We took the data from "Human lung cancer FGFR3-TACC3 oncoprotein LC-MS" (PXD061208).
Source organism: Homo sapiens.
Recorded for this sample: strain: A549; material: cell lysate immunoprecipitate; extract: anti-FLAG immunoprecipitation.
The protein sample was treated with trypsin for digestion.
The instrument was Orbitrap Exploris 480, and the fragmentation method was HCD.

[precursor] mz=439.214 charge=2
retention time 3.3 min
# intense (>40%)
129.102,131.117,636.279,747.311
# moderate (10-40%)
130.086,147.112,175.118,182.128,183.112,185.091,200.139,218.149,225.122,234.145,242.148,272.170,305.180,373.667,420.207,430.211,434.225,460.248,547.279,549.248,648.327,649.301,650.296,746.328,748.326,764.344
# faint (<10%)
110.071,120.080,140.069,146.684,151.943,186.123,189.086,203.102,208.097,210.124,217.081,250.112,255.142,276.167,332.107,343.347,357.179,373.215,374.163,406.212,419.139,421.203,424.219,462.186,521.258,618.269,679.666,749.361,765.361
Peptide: LQSEDSAK
Chance of being right: 0.99
Other candidates: nothing close
Mods: none; Elemental formula: C35H60N10O16; Calculated mass: 876.4189 Da; Cleavages seen: 7 of 7; Protein: Tyrosine-protein kinase BAZ1B (BAZ1B, Q9UIG0); Residues: 1122-1129; Protein's organism: Homo sapiens; Observed mass: 876.413 Da
Assignments: 129.102 is y1-H2O; 130.086 is y1-NH3; 147.112 is y1; 189.086 is int SE-CO; 200.139 is y2-H2O; 217.081 is int SE; 218.149 is y2; 225.122 is b2-NH3; 242.148 is b2; 305.180 is y3; 332.107 is int SED; 373.667 is y7-H2O 2+; 374.163 is y7-NH3 2+; 419.139 is int SEDS; 420.207 is y4; 430.211 is p-H2O 2+; 549.248 is y5; 618.269 is y6-H2O; 636.279 is y6; 746.328 is y7-H2O; 747.311 is y7-NH3; 764.344 is y7